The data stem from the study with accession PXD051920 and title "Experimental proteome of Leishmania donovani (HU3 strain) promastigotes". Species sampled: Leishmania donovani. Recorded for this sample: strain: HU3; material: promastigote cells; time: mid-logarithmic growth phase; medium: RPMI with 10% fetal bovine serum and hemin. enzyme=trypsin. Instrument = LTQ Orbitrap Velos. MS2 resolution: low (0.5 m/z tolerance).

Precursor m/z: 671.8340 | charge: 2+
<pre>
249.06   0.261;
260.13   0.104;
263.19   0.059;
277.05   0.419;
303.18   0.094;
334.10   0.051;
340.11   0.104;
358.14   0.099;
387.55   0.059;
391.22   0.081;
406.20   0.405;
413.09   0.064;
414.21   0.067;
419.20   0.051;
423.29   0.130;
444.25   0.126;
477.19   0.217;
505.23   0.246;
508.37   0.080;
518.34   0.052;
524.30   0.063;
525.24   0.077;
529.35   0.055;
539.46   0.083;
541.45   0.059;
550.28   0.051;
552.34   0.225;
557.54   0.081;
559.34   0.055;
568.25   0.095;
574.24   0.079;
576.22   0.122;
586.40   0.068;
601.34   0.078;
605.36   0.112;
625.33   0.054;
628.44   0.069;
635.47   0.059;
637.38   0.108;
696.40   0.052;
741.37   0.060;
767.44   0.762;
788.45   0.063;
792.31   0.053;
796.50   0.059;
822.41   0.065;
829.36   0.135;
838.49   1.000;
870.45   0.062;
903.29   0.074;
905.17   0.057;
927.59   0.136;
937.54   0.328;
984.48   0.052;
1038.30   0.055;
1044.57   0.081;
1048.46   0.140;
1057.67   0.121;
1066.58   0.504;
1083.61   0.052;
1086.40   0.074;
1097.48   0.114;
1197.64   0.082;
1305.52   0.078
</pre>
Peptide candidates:
1) FEEVASQEYLK (very high, 99%)
Chemical formula: C61H91N13O21
Share of listed intensity explained: 55%
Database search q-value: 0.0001
Precursor neutral mass: 1341.653 Da
Annotation:
249.06	a2
260.13	y2
277.05	b2
406.20	b3
423.29	y3
477.19	a4
505.23	b4
552.34	y4
576.22	b5
767.44	y6
838.49	y7
937.54	y8
1066.58	y9
1083.61	b9